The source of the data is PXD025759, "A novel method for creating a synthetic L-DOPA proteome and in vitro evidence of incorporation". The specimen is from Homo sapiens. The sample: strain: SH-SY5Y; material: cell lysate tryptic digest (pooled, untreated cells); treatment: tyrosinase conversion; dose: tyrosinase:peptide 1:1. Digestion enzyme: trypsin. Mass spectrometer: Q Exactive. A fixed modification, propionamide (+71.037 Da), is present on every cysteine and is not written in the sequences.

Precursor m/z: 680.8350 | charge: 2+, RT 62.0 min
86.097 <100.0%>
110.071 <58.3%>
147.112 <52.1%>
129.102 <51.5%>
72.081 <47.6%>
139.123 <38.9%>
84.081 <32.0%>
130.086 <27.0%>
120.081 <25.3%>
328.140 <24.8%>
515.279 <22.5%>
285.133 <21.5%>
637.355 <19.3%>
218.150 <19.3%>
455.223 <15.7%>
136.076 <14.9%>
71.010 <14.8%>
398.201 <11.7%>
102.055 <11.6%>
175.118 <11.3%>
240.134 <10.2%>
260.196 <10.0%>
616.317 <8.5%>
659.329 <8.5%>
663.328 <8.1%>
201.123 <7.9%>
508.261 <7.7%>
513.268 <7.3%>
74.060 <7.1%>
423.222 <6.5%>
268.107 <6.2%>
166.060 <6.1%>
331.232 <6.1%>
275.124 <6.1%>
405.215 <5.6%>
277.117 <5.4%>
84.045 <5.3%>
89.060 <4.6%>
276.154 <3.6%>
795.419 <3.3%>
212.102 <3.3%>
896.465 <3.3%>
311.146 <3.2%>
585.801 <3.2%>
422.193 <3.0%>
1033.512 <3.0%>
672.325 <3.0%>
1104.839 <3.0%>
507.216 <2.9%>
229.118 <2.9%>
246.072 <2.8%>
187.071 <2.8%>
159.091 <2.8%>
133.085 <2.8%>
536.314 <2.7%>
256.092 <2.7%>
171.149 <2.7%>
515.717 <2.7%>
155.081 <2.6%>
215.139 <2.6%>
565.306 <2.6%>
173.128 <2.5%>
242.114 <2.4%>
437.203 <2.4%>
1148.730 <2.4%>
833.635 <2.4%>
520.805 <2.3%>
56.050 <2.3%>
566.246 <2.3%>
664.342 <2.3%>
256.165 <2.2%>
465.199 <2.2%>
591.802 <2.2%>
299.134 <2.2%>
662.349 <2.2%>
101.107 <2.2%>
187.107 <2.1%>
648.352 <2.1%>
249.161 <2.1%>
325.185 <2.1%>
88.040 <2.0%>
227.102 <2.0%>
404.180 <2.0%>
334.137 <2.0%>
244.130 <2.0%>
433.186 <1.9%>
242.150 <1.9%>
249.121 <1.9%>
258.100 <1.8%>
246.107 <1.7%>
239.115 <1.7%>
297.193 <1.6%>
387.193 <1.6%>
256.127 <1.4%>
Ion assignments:
74.060 imm(T)
84.045 imm(E-H2O)
84.081 imm(K-NH3)
86.097 imm(L/I)
101.107 imm(K)
102.055 imm(E)
110.071 imm(H)
120.081 imm(F)
129.102 y1-H2O
130.086 y1-NH3
147.112 y1
201.123 y2-NH3
218.150 y2
239.115 int HT
249.121 int TF
275.124 int HH
328.140 b2
331.232 y3
437.203 a3
465.199 b3
508.261 y9-H2O^2+
515.717 b8^2+
566.246 b4
585.801 y10^2+
648.352 y6
672.325 p-NH3^2+
795.419 y7
896.465 y8
1033.512 y9
ID: [Carbamyl]-FHHTFSTEIAK
Conf.: 75%
Also possible: none in contention
Measured neutral mass: 1359.655 Da